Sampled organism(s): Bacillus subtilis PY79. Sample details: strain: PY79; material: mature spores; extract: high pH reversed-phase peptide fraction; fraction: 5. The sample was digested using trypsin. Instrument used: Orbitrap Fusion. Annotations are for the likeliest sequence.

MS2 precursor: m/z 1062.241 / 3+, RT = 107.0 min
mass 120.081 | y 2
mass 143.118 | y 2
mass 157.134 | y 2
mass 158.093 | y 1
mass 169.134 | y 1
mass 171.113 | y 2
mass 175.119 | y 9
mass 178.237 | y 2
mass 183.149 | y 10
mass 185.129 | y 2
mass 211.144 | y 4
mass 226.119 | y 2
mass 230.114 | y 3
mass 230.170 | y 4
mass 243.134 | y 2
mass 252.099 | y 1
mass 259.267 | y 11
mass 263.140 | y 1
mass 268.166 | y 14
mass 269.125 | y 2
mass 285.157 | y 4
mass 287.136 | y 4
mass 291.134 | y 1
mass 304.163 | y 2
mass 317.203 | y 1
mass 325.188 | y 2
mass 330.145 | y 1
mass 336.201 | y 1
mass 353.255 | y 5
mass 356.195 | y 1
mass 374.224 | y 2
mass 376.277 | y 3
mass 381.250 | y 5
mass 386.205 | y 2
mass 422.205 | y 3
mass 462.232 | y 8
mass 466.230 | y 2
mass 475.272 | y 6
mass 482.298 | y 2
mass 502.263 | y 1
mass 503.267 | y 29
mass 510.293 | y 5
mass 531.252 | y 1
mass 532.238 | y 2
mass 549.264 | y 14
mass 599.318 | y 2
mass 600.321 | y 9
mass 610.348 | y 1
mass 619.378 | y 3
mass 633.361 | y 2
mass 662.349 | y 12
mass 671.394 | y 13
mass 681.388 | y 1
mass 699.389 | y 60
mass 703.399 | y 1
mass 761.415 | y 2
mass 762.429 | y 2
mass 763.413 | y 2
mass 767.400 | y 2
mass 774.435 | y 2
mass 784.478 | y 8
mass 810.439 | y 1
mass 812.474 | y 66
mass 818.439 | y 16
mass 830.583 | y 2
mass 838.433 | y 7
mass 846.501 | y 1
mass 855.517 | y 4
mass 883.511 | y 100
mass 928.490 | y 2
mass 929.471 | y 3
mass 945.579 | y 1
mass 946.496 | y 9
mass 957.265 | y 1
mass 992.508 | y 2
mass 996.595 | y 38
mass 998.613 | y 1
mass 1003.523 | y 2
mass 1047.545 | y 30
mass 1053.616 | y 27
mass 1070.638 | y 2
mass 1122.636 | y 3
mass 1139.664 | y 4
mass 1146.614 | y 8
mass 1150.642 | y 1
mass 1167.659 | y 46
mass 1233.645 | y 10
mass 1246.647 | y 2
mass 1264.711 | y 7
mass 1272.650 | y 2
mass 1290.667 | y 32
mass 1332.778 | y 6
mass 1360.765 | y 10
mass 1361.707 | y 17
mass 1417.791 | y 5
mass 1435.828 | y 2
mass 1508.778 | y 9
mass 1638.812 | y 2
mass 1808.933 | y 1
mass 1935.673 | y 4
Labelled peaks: 175.12 y1+; 304.16 y2+; 462.23 y4+; 549.26 y5+; 662.35 y6+; 761.42 y7+; 818.44 y8+; 946.50 y9+; 1047.55 y10+; 1146.61 y11+; 1233.65 y12+; 1290.67 y13+; 1361.71 y14+; 1508.78 y15+; 317.20 b1+; 374.22 b2+; 503.27 b3+; 600.32 b4+; 699.39 b5+; 812.47 b6+; 883.51 b7+; 996.60 b8+; 1053.62 b9+; 1167.66 b10+; 1264.71 b11+; 158.09 y1-NH3+; 287.14 y2-NH3+; 531.25 y5-H2O+; 532.24 y5-NH3+; 928.49 y9-H2O+; 929.47 y9-NH3+; 1272.65 y13-H2O+; 1150.64 b10-NH3+; 1360.77 b12-NH3+; 1417.79 b13-NH3+; 475.27 a3+; 671.39 a5+; 784.48 a6+; 855.52 a7+; 1139.66 a10+; 143.12 internal-IG-CO; 157.13 internal-IA-CO; 171.11 internal-IG; 183.15 internal-PL-CO; 185.13 internal-IA; 211.14 internal-PL; 230.11 internal-TQ; 243.13 internal-LE; 268.17 internal-PLG; 269.13 internal-GNP; 285.16 internal-IGN; 325.19 internal-NPL; 356.20 internal-AIGN; 381.25 internal-PVIA; 386.21 internal-VTQG; 510.29 internal-PLGLE; 120.08 imm(F); 230.17 whole tag
Likeliest peptide: (tmt)-SGEPVIAIGNPLGLEFAGSVTQGVISGTER
Match probability: 0.99
PTMs: a TMT 6/10/11-plex tag on the N-terminus; Calculated mass: 3183.6978 Da; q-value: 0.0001; Protein: Uncharacterized serine protease YyxA (yyxA, P39668); Position in protein: 184-213; Observed mass: 3183.701 Da; Residues whose order the peaks leave open: L12-E15, G27-T28